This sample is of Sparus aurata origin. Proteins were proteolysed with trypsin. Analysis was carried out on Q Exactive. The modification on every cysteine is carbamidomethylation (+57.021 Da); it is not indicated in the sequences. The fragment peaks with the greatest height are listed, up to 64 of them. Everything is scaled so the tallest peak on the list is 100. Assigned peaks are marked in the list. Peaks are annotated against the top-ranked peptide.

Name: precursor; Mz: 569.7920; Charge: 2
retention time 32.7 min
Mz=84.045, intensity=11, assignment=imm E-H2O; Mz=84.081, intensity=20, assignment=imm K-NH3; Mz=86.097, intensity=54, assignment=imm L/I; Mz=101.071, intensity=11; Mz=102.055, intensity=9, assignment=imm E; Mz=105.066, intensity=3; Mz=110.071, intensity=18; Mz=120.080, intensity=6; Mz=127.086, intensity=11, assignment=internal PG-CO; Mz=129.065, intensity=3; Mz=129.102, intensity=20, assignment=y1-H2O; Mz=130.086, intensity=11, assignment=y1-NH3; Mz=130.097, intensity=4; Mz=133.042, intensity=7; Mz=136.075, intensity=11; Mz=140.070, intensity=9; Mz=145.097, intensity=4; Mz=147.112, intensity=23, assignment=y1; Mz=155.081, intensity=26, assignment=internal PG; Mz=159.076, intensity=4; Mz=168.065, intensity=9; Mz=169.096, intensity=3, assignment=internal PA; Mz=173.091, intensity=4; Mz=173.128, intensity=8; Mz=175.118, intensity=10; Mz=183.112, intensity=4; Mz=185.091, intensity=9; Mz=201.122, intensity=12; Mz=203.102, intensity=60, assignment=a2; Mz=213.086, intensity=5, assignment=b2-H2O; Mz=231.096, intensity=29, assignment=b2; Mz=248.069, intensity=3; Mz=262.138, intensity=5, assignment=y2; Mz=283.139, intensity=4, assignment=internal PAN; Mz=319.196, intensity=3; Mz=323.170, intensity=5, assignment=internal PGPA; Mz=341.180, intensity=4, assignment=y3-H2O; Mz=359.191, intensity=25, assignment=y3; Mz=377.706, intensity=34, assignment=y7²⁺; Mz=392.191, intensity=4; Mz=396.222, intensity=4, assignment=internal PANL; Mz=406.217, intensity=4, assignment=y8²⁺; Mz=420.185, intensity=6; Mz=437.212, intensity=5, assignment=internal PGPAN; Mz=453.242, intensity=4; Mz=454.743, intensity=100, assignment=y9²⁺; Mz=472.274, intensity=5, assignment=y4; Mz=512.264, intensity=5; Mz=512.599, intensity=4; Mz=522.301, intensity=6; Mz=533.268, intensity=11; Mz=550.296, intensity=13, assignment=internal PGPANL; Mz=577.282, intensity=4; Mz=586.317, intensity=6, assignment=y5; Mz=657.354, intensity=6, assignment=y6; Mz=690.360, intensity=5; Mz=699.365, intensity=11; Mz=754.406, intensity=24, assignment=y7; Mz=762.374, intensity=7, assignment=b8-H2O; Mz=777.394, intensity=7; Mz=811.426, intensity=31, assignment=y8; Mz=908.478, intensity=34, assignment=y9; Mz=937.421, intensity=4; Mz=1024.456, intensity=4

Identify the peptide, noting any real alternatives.
TEPGPANLPDK, 99%

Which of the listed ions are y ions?
y1, y2, y3, y4, y5, y6, y7, y8 and y9.

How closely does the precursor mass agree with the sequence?
m/z calculated: 569.7906. Resulting error: +2.5 ppm.

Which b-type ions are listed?
b2.

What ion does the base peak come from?
At m/z 454.743 the ion is y9²⁺, which denotes the last 9 residues (PGPANLPDK), charge 2+.